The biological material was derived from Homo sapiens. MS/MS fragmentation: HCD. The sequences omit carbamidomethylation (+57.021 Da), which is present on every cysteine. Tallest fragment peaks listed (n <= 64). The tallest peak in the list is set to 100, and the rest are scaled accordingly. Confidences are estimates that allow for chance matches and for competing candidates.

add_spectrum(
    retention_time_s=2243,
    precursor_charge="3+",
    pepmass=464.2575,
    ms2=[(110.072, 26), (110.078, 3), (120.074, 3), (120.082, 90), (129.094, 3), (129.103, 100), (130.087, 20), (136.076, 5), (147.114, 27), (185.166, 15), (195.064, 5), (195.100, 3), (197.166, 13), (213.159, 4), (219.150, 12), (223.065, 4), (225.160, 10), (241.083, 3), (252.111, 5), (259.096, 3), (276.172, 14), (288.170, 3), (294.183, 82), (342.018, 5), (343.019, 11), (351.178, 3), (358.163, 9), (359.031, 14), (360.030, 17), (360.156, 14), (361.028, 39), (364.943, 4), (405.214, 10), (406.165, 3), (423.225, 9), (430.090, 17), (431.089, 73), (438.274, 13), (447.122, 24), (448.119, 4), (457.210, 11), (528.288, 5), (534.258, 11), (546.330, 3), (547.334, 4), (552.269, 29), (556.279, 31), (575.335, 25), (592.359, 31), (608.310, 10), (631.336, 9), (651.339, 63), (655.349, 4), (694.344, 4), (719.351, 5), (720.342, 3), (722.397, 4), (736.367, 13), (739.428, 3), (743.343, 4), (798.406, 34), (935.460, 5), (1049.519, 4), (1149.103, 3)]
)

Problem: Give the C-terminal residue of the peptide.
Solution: Lysine, K.

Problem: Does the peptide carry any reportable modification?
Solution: No.

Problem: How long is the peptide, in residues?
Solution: It contains 11 residues.

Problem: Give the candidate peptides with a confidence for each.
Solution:
#1 RLVSHFVEEFK (prob. 0.99)

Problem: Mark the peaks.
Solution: 147.114 is y1 | 294.183 is y2 | 423.225 is y3 | 552.269 is y4 | 651.339 is y5 | 798.406 is y6 | 935.460 is y7 | 129.103 is y1-18 | 130.087 is y1-17 | 276.172 is y2-18 | 405.214 is y3-18 | 534.258 is y4-18 | 185.166 is int LV-28 | 213.159 is int LV | 241.083 is int EE-18 | 259.096 is int EE | 358.163 is int VEE | 406.165 is int EEF | 110.072 is immonium H | 120.082 is immonium F

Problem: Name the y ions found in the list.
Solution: y1, y2, y3, y4, y5, y6 and y7.

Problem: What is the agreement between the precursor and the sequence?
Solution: Against the calculated m/z of 464.2541, the error is +7.3 ppm.

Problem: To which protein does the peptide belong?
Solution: Heat shock 70 kDa protein 1-like (HSPA1L, P34931), residues 238 to 248.

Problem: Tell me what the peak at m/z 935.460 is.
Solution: Ion y7 is the peak at m/z 935.460: the last 7 residues (HFVEEFK), charge 1+.